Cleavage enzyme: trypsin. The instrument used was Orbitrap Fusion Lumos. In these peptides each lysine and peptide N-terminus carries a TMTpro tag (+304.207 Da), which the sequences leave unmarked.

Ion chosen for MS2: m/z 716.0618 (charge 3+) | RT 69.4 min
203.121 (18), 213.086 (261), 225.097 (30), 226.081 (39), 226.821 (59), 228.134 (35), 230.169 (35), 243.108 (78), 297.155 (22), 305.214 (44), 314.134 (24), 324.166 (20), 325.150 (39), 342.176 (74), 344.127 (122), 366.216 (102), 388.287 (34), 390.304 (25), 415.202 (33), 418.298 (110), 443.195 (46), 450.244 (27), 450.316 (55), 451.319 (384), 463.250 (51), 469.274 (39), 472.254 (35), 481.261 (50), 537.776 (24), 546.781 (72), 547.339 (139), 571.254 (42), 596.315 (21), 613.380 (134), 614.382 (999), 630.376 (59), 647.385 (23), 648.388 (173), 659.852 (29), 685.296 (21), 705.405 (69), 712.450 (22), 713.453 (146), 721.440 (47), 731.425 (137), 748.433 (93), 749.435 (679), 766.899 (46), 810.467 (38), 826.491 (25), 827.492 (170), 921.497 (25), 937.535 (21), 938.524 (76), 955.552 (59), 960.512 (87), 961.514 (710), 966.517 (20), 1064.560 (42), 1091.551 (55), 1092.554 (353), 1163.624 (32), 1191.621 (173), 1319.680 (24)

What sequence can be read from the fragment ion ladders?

Precursor: m/z 716.0618; charge: 3+; neutral mass: 2145.164 Da.

The y ladder begins at 19.018 (water plus a proton) and is read from the C-terminus:
y1 451.319: +432.301 = K(+304.21)
y2 614.382: +163.063 = Y
y3 713.453: +99.071 = V
y4 827.492: +114.039 = N
y5 955.552: +128.060 = Q
Beyond the last y ion, up to the whole peptide (MH+): 1190.62 = residues not identified by this step

b ions in order from the N-terminus, measured from a proton (1.007):
b1 418.298: +417.291 = L/I with the terminal +304.21
b2 547.339: +129.041 = E
b3 648.388: +101.049 = T
b4 749.435: +101.047 = T
b6 961.514: +212.079 = maybe D + P; order not shown
b7 1092.554: +131.040 = M
b8 1191.621: +99.067 = V
b9 1319.680: +128.059 = Q

These steps get as far as LETT{212.079}MVQNVYK, leaving the gaps open. L stands for leucine or isoleucine, which have the same mass.

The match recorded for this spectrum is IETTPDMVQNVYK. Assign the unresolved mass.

212.079: PD, 212.080 by calculation
The peptide's calculated mass is 2145.164 Da.

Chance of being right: 0.99
Assigned peaks: 451.319 y_1, 614.382 y_2, 713.453 y_3, 827.492 y_4, 955.552 y_5, 418.298 b_1, 547.339 b_2, 648.388 b_3, 749.435 b_4, 961.514 b_6, 1092.554 b_7, 1191.621 b_8, 1319.680 b_9, 810.467 y_4-NH3, 938.524 y_5-NH3, 630.376 b_3-H2O, 731.425 b_4-H2O, 390.304 a_1, 721.440 a_4, 1064.560 a_7, 1163.624 a_8, 213.086 internal PD, 228.134 internal VQ, 243.108 internal QN, 314.134 internal TPD, 342.176 internal VQN, 344.127 internal PDM, 443.195 internal PDMV, 571.254 internal PDMVQ, 685.296 internal PDMVQN, 305.214 tag ion